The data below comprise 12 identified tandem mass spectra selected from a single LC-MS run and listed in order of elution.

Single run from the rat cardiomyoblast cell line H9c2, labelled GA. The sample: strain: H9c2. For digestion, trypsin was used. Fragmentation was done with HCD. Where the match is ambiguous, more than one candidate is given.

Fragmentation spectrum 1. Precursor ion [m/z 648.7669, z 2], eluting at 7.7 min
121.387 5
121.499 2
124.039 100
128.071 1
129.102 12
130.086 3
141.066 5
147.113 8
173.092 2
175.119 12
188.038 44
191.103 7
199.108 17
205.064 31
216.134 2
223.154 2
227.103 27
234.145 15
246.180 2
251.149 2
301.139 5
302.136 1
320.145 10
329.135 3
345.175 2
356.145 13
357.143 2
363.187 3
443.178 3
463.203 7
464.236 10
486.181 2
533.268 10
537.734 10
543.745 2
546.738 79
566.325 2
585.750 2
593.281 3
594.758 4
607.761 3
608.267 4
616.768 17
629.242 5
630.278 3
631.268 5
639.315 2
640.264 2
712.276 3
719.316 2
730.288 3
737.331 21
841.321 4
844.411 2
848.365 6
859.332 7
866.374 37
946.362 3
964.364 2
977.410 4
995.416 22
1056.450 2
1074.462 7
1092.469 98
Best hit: GM(ox)PEESGETESK (99%)
Modifications: oxidation on M2
Calculated mass: 1295.5187 Da
Error: +0.4 ppm
Neutral mass: 1295.519 Da
Annotated peaks: 147.113 [y1] | 234.145 [y2] | 363.187 [y3] | 464.236 [y4] | 593.281 [y5] | 737.331 [y7] | 866.374 [y8] | 995.416 [y9] | 1092.469 [y10] | 546.738 [y10 2+] | 205.064 [b2] | 129.102 [y1-H2O] | 130.086 [y1-NH3] | 216.134 [y2-H2O] | 345.175 [y3-H2O] | 719.316 [y7-H2O] | 848.365 [y8-H2O] | 977.410 [y9-H2O] | 1074.462 [y10-H2O] | 537.734 [y10-H2O 2+] | 141.066 [b2-CH4SO] | 616.768 [parent-CH4SO 2+] | 199.108 [internal PE-CO] | 227.103 [internal PE] | 356.145 [internal PEE] | 443.178 [internal PEES] | 629.242 [internal PEESGE]

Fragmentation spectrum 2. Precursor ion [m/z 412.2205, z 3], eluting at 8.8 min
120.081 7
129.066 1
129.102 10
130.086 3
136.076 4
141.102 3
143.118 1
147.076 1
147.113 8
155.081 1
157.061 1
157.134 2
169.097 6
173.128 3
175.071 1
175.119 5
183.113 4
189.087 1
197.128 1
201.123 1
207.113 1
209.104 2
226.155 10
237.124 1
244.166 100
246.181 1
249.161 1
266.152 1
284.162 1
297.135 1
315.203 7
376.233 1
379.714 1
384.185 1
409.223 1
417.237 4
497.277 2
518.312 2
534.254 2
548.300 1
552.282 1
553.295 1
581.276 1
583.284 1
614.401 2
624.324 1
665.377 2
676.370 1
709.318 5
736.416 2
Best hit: QVSSPAFTNKR (90%)
Modifications: none
Calculated mass: 1233.6466 Da
Error: -5.6 ppm
Neutral mass: 1233.640 Da
Annotated peaks: 175.119 [y1] | 518.312 [y4] | 665.377 [y5] | 736.416 [y6] | 417.237 [y7 2+] | 384.185 [b4-H2O] | 552.282 [b6-H2O] | 120.081 [Imm-F]

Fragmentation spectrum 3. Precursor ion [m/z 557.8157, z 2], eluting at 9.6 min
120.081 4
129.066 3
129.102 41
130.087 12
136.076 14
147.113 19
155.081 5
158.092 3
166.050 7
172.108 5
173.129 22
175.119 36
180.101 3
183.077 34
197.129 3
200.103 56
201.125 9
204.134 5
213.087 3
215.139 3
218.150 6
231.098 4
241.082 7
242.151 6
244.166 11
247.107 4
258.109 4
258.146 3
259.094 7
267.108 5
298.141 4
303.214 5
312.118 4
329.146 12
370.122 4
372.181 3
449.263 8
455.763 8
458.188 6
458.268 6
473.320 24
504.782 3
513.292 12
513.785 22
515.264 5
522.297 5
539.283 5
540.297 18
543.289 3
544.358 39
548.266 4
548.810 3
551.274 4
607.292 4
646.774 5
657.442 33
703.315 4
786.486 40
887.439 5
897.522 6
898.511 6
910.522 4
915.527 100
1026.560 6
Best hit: AQEELAGLKR (99%)
Modifications: none
Calculated mass: 1113.6142 Da
Error: +2.4 ppm
Neutral mass: 1113.617 Da
Annotated peaks: 175.119 [y1] | 303.214 [y2] | 473.320 [y4] | 544.358 [y5] | 657.442 [y6] | 786.486 [y7] | 915.527 [y8] | 458.268 [y8 2+] | 522.297 [y9 2+] | 200.103 [b2] | 329.146 [b3] | 458.188 [b4] | 158.092 [y1-NH3] | 897.522 [y8-H2O] | 449.263 [y8-H2O 2+] | 1026.560 [y9-NH3] | 513.292 [y9-H2O 2+] | 513.785 [y9-NH3 2+] | 183.077 [b2-NH3] | 312.118 [b3-NH3] | 172.108 [a2] | 548.810 [parent-H2O 2+] | 129.066 [internal AG] | 231.098 [internal EE-CO] | 241.082 [internal EE-H2O] | 242.151 [internal LAG] | 258.109 [internal QE] | 259.094 [internal EE]

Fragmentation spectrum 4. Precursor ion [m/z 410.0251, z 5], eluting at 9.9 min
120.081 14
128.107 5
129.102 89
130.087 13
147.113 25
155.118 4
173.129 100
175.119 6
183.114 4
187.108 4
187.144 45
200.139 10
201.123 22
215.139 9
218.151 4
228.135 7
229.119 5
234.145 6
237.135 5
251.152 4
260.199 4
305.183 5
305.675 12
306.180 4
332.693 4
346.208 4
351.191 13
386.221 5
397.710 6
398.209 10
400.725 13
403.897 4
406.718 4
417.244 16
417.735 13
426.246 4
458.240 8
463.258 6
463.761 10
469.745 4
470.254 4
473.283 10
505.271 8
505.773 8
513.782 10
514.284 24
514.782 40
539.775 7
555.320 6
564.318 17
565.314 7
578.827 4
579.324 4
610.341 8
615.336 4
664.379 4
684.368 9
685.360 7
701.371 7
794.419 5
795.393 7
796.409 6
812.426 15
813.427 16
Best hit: VQIHHPPEASVQIHQVAR (90%)
Modifications: none
Calculated mass: 2045.0919 Da
Error: -1.4 ppm
Neutral mass: 2045.089 Da
Annotated peaks: 175.119 [y1] | 473.283 [y4] | 610.341 [y5] | 305.675 [y5 2+] | 426.246 [y7 2+] | 228.135 [b2] | 615.336 [b5] | 469.745 [b8 2+] | 417.735 [y7-NH3 2+] | 539.775 [b10-H2O 2+] | 200.139 [a2]
Likely co-fragmented peptide: AKLDVHFAGAAK [z=3] - 147.113 [y1] | 218.151 [y2] | 346.208 [y4] | 417.244 [y5] | 564.318 [y6] | 664.379 [b6] | 701.371 [y7]

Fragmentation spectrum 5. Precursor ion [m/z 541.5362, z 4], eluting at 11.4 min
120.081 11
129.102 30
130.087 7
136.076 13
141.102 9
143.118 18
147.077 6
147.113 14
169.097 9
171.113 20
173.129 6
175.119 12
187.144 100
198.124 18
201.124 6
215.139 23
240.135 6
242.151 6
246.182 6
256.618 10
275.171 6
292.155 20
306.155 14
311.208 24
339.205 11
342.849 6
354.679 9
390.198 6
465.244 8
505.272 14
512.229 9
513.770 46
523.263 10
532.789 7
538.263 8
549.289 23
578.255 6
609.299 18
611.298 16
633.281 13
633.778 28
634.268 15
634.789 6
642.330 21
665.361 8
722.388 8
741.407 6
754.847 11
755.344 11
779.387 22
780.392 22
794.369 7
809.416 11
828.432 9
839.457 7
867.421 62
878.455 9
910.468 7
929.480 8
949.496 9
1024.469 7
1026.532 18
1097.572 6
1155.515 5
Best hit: EPM(ox)RVPAVAVAPTSVHSSVGR (90%)
Modifications: oxidation on M3
Calculated mass: 2162.1266 Da
Error: -5.0 ppm
Neutral mass: 2162.116 Da
Annotated peaks: 175.119 [y1] | 505.272 [y5] | 642.330 [y6] | 741.407 [y7] | 828.432 [y8] | 929.480 [y9] | 465.244 [y9 2+] | 1026.532 [y10] | 513.770 [y10 2+] | 342.849 [y10 3+] | 1097.572 [y11] | 549.289 [y11 2+] | 512.229 [b4-H2O] | 256.618 [b4-H2O 2+] | 611.298 [b5-H2O] | 306.155 [b5-H2O 2+] | 354.679 [b6-H2O 2+] | 779.387 [b7-H2O] | 390.198 [b7-H2O 2+] | 878.455 [b8-H2O] | 949.496 [b9-H2O] | 242.151 [internal AVA] | 339.205 [internal PAVA] | 609.299 [internal PTSVHS]

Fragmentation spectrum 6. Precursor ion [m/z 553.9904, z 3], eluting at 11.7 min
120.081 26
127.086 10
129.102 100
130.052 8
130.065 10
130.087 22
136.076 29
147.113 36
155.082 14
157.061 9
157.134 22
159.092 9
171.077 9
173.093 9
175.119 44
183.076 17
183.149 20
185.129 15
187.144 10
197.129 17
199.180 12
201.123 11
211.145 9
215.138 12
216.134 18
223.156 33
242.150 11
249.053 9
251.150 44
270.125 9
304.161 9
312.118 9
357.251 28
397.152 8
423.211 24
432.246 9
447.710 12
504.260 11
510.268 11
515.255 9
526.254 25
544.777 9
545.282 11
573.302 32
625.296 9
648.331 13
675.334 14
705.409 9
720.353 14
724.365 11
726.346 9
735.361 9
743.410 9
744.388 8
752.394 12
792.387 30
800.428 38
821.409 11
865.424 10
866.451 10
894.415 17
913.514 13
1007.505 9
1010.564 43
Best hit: HLLASKPLGGLPETAR (90%)
Modifications: none
Calculated mass: 1658.9468 Da
Error: +1.6 ppm
Neutral mass: 1658.949 Da
Annotated peaks: 175.119 [y1] | 573.302 [y5] | 743.410 [y7] | 800.428 [y8] | 913.514 [y9] | 1010.564 [y10] | 705.409 [y14 2+] | 251.150 [b2] | 223.156 [a2]

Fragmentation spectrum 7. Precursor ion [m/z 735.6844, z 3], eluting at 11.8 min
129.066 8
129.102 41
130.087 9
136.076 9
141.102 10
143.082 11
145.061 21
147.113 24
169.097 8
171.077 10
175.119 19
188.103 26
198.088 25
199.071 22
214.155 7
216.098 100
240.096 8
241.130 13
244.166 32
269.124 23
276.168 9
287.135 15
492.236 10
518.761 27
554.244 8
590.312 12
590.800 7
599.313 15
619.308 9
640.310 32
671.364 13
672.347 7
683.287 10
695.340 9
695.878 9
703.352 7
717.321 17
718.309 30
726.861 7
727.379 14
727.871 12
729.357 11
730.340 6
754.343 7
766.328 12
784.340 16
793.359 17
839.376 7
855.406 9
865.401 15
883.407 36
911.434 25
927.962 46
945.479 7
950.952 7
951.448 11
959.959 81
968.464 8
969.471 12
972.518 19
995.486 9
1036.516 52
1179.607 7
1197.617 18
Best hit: NTAPPTEEETVPGKDM(ox)TFPK (90%)
Modifications: oxidation on M16
Calculated mass: 2204.0307 Da
Error: +0.3 ppm
Neutral mass: 2204.031 Da
Annotated peaks: 147.113 [y1] | 244.166 [y2] | 754.343 [y6] | 1036.516 [y9] | 518.761 [y9 2+] | 911.434 [y16 2+] | 959.959 [y17 2+] | 640.310 [y17 3+] | 995.486 [y18 2+] | 216.098 [b2] | 287.135 [b3] | 129.102 [y1-H2O] | 130.087 [y1-NH3] | 972.518 [y9-CH4SO] | 927.962 [y17-CH4SO 2+] | 950.952 [y17-H2O 2+] | 951.448 [y17-NH3 2+] | 198.088 [b2-H2O] | 199.071 [b2-NH3] | 269.124 [b3-H2O] | 188.103 [a2] | 141.102 [internal AP-CO] | 169.097 [internal AP] | 554.244 [internal PPTEE] | 683.287 [internal PPTEEE]

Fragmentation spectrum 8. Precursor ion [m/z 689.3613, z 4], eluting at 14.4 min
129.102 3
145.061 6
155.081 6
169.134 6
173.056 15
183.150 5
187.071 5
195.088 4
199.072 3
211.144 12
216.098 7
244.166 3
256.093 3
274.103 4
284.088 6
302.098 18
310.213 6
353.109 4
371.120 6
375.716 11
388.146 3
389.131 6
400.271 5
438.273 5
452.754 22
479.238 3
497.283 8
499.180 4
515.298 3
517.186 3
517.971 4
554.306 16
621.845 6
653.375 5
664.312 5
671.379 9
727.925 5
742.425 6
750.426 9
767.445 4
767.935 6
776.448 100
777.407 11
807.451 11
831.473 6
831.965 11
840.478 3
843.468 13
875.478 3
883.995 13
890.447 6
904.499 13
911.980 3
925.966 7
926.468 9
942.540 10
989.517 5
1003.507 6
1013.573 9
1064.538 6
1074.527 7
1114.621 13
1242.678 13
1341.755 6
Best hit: GHNGLQGLPGLAGLHGDQGAPGPVGPAGPR (90%)
Modifications: none
Calculated mass: 2753.4110 Da
Error: +1.9 ppm
Neutral mass: 2753.416 Da
Annotated peaks: 497.283 [y5] | 554.306 [y6] | 653.375 [y7] | 750.426 [y8] | 375.716 [y8 2+] | 807.451 [y9] | 904.499 [y10] | 452.754 [y10 2+] | 989.517 [y22 2+] | 195.088 [b2] | 479.238 [b5] | 664.312 [b7] | 777.407 [b8] | 890.447 [b19 2+] | 925.966 [b20 2+] | 926.468 [b20 2+ 13C]

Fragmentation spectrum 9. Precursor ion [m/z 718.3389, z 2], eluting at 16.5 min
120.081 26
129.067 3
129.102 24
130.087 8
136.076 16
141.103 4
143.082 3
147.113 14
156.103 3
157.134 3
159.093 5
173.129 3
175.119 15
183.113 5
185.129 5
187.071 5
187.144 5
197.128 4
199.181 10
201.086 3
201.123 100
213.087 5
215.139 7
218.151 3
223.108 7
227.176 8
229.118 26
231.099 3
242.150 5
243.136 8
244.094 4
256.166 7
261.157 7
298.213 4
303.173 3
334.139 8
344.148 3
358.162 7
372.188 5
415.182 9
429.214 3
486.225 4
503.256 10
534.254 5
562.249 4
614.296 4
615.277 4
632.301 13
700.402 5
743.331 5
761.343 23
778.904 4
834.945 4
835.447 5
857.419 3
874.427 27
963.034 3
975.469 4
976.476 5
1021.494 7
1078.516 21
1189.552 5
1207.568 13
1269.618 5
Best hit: DIEGFLEENQNK (99%)
Modifications: none
Calculated mass: 1434.6627 Da
Error: +0.4 ppm
Neutral mass: 1434.663 Da
Annotated peaks: 147.113 [y1] | 261.157 [y2] | 503.256 [y4] | 632.301 [y5] | 761.343 [y6] | 874.427 [y7] | 1021.494 [y8] | 1078.516 [y9] | 1207.568 [y10] | 229.118 [b2] | 358.162 [b3] | 415.182 [b4] | 562.249 [b5] | 129.102 [y1-H2O] | 130.087 [y1-NH3] | 372.188 [y3-NH3] | 615.277 [y5-NH3] | 743.331 [y6-H2O] | 1189.552 [y10-H2O] | 201.123 [a2] | 534.254 [a5] | 187.071 [internal EG] | 215.139 [internal IE-CO] | 243.136 [internal IE] | 244.094 [internal EN] | 334.139 [internal EGF] | 120.081 [Imm-F]

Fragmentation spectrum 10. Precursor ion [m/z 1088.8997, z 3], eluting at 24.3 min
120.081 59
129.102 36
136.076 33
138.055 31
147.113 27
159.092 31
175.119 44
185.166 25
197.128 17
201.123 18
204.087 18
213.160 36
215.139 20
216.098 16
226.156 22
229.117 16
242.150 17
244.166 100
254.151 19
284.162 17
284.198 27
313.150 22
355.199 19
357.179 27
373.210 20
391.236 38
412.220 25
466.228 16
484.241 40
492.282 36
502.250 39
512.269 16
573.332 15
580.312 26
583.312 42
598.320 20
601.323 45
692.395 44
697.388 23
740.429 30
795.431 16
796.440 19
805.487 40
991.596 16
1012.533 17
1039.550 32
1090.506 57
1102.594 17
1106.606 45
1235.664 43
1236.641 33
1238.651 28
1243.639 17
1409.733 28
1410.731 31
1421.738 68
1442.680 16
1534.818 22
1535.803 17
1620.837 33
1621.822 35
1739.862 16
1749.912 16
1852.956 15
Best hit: ASLTEVPSQVSVVSMSQLWEDSVLTVTFPK (99%)
Modifications: none
Calculated mass: 3263.6635 Da
Error: +4.2 ppm
Neutral mass: 3263.677 Da
Annotated peaks: 147.113 [y1] | 244.166 [y2] | 391.236 [y3] | 492.282 [y4] | 692.395 [y6] | 805.487 [y7] | 991.596 [y9] | 1106.606 [y10] | 1235.664 [y11] | 1421.738 [y12] | 1534.818 [y13] | 1749.912 [y15] | 373.210 [b4] | 502.250 [b5] | 601.323 [b6] | 1012.533 [b10] | 129.102 [y1-H2O] | 226.156 [y2-H2O] | 254.151 [b3-H2O] | 355.199 [b4-H2O] | 484.241 [b5-H2O] | 583.312 [b6-H2O] | 185.166 [internal VL-CO] | 197.128 [internal VP] | 201.123 [internal SL] | 213.160 [internal VL] | 215.139 [internal LT] | 216.098 [internal SQ] | 229.117 [internal EV] | 242.150 [internal QL] | 284.162 [internal VPS] | 313.150 [internal PSQ] | 412.220 [internal VPSQ] | 598.320 [internal PSQVSV] | 120.081 [Imm-F] | 159.092 [Imm-W]

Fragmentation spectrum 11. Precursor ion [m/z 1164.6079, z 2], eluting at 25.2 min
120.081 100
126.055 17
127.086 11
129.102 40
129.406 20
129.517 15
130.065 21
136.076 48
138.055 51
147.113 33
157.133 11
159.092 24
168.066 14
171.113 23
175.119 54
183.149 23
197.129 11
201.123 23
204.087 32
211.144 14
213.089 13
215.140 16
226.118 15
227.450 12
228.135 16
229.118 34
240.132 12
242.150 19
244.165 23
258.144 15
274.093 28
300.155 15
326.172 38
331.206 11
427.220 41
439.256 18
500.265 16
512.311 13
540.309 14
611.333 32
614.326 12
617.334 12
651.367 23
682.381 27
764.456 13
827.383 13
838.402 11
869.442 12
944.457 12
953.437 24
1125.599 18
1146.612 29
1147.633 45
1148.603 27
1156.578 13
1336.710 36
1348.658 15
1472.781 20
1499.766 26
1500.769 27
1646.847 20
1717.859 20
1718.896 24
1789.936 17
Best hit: TPLDLAAFYGDAETVLYLVEK (85%); else TLPDLAAFYGDAETVLYLVEK (5%)
These differ by one swap of neighbours.
Modifications: none
Calculated mass: 2327.1937 Da
Error: +3.2 ppm
Neutral mass: 2327.201 Da
Annotated peaks (first sequence): 147.113 [y1] | 651.367 [y5] | 764.456 [y6] | 1336.710 [y12] | 1499.766 [y13] | 1646.847 [y14] | 1717.859 [y15] | 427.220 [b4] | 540.309 [b5] | 611.333 [b6] | 682.381 [b7] | 129.102 [y1-H2O] | 258.144 [y2-H2O] | 1147.633 [y10-NH3] | 171.113 [a2] | 512.311 [a5] | 300.155 [internal DLA] | 326.172 [internal PLD] | 439.256 [internal PLDL] | 120.081 [Imm-F] | 136.076 [Imm-Y] | 1500.769 [y13 13C]

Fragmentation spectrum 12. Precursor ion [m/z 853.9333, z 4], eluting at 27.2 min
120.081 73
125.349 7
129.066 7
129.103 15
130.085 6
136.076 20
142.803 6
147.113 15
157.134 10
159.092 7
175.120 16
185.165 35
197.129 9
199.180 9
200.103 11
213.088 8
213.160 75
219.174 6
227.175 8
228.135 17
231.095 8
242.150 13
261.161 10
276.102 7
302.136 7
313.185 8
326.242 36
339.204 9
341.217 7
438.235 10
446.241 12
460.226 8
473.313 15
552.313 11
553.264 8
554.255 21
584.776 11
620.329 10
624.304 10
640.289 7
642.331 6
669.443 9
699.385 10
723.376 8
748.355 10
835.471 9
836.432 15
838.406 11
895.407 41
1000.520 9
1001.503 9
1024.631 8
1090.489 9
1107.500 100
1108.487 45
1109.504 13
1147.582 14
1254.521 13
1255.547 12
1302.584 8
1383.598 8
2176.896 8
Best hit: VLIFPVVQQFTEAFVQALQM(ox)PDGPTSDSGFK (90%)
Modifications: oxidation on M20
Calculated mass: 3411.7061 Da
Error: -0.6 ppm
Neutral mass: 3411.704 Da
Annotated peaks: 147.113 [y1] | 438.235 [y4] | 553.264 [y5] | 640.289 [y6] | 838.406 [y8] | 895.407 [y9] | 1107.500 [y11] | 554.255 [y11 2+] | 1254.521 [y12] | 748.355 [y14 2+] | 213.160 [b2] | 326.242 [b3] | 473.313 [b4] | 669.443 [b6] | 1024.631 [b9] | 129.103 [y1-H2O] | 130.085 [y1-NH3] | 1090.489 [y11-NH3] | 185.165 [a2] | 197.129 [internal PV] | 199.180 [internal LI-CO] | 200.103 [internal QA] | 213.088 [internal PD] | 227.175 [internal LI] | 228.135 [internal VQ] | 242.150 [internal LQ] | 261.161 [internal IF] | 276.102 [internal QM(ox)] | 302.136 [internal TEA] | 313.185 [internal QAL] | 446.241 [internal AFVQ] | 460.226 [internal ALQM(ox)] | 552.313 [internal PVVQQ] | 699.385 [internal PVVQQF] | 120.081 [Imm-F]